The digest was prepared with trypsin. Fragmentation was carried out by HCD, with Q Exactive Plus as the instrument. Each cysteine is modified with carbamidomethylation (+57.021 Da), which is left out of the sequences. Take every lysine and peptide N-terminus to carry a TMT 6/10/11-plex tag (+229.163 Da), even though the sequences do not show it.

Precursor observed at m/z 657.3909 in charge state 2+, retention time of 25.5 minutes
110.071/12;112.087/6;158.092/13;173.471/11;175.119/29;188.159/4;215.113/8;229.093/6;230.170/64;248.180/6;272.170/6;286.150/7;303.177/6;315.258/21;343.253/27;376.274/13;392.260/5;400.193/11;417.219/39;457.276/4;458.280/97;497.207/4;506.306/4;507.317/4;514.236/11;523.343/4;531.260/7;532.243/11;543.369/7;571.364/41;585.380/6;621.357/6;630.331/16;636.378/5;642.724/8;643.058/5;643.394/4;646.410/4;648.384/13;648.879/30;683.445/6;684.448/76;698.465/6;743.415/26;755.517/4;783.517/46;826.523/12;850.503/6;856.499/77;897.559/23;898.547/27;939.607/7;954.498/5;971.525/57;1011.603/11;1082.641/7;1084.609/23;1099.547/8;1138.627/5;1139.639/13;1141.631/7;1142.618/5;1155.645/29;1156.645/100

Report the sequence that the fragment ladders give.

The neutral mass of the precursor (m/z 657.3909, 2+) is 1312.767 Da.

y ladder as read from the C-terminus, with water plus a proton (19.018) as the base:
y1 175.119: +156.101 = R
y? 303.177: +128.058 = maybe Q, or A + G; order not shown
y? 417.219: +114.042 = N
y? 531.260: +114.041 = N
y? 630.331: +99.071 = V
y? 743.415: +113.084 = L/I
y? 856.499: +113.084 = L/I
y? 971.525: +115.026 = D
Subtracting the last y ion from MH+: 342.25 = L/I with the terminal +229.16

b series, N-terminal end first, starting from the mass of a proton (1.007):
b1 343.253: +342.246 = L/I with the terminal +229.16
b2 458.280: +115.027 = D
b3 571.364: +113.084 = L/I
b4 684.448: +113.084 = L/I
b5 783.517: +99.069 = V
b6 897.559: +114.042 = N
b7 1011.603: +114.044 = N
b8 1082.641: +71.038 = A
Taking water and the last b ion from MH+ leaves 213.12 = maybe G + R, or N + V; order not shown

From b 1082.641, y 175.119 and the neutral mass: 57.02 = G

The sequence assigned to this spectrum is LDILVNNAGR, and its computed mass is 1312.767 Da. Telling L from I takes more than these masses.

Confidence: very strong, 99%
Assignments: {"112.087": "immonium R-NH3", "158.092": "y1-NH3", "175.119": "y1", "215.113": "y2-NH3", "229.093": "int. NN", "230.170": "tag ion", "286.150": "y3-NH3", "303.177": "y3", "315.258": "a1", "343.253": "b1", "400.193": "y4-NH3", "417.219": "y4", "458.280": "b2", "514.236": "y5-NH3", "531.260": "y5", "543.369": "a3", "571.364": "b3", "630.331": "y6", "648.384": "parent-H2O^2", "648.879": "parent-NH3^2", "684.448": "b4", "743.415": "y7", "755.517": "a5", "783.517": "b5", "856.499": "y8", "897.559": "b6", "954.498": "y9-NH3", "971.525": "y9", "1011.603": "b7", "1082.641": "b8"}